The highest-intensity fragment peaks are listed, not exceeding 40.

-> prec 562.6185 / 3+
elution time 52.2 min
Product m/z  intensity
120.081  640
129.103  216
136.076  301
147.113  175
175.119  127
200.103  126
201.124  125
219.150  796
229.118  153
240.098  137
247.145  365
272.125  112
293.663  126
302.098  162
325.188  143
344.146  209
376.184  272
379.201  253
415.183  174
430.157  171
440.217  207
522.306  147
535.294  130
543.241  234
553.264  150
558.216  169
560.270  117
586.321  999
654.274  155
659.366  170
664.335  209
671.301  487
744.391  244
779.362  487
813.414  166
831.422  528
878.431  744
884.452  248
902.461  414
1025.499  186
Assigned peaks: 147.113 [y1 +K] | 376.184 [y3 +ND] | 586.321 [y5 +PL] | 293.663 [y5++] | 744.391 [y7 +GT] | 831.422 [y8 +S] | 902.461 [y9 +A] | 229.118 [b2 +ID] | 344.146 [b3 +D] | 415.183 [b4 +A] | 543.241 [b5 +Q] | 671.301 [b6 +Q] | 129.103 [y1-H2O] | 813.414 [y8-H2O] | 884.452 [y9-H2O] | 654.274 [b6-NH3] | 201.124 [a2] | 200.103 [AQ internal] | 302.098 [DDA internal] | 325.188 [PLN internal] | 430.157 [DDAQ internal] | 440.217 [PLND internal]
Rank 1: IDDAQQIASGTPLNDK
Reliability: 99%
Could also be: none close
Mods: none | Chemical formula: C70H116N20O28 | Theoretical neutral mass: 1684.8268 Da | Precursor mass error: +4.1 ppm | Organism: Segatella baroniae | Neutral mass: 1684.834 Da
Further peaks fit a co-eluting peptide: VFVDEGVTMK [z=2] - 247.145 [b2] | 379.201 [y3] | 535.294 [y5] | 664.335 [y6] | 779.362 [y7] | 878.431 [y8] | 1025.499 [y9]

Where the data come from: Sample species: Segatella baroniae B14. Sample details: strain: B14; material: cells; medium: M2-B. Proteolysis was carried out with trypsin. Run on Q Exactive HF, fragmented with HCD.